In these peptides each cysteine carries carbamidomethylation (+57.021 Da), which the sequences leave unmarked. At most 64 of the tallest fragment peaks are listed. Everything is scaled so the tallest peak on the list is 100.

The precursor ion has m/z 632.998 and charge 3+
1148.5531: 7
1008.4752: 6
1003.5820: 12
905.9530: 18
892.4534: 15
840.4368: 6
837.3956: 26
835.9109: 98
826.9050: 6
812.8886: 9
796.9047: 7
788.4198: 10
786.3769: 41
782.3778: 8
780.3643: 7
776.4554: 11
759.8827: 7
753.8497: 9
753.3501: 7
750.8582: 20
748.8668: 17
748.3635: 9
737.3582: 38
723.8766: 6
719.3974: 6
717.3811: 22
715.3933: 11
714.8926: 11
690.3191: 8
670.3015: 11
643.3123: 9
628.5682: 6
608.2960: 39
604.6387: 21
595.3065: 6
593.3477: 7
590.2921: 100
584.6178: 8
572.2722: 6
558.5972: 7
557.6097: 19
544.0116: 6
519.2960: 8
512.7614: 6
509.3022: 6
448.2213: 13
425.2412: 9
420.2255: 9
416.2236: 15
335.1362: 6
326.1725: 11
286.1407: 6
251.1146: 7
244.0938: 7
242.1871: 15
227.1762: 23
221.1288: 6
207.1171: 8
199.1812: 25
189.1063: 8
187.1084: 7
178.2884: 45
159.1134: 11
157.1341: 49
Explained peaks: 835.91 is y14 2+; 786.38 is y13 2+; 199.18 is a2; 227.18 is b2; 750.86 is y12 2+; 557.61 is y14 3+; 892.45 is y15 2+; 670.30 is y5; 643.31 is y10 2+; 1148.55 is y9; 826.91 is y14-H2O 2+; 595.31 is y15 3+
Best match: LLVANTHDHILCFSSR(me) [speculative]; or LLVANTHD(me)HILCFSSR [speculative]
The doubt is over which residue is modified.

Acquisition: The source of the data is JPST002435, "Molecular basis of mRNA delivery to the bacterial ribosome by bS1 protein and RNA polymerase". The origin of the sample is Escherichia coli. Experimental condition: fraction: peptide SEC fraction 9. The peptides come from proteins digested with trypsin. Instrument = Orbitrap Fusion Lumos; fragmentation = HCD.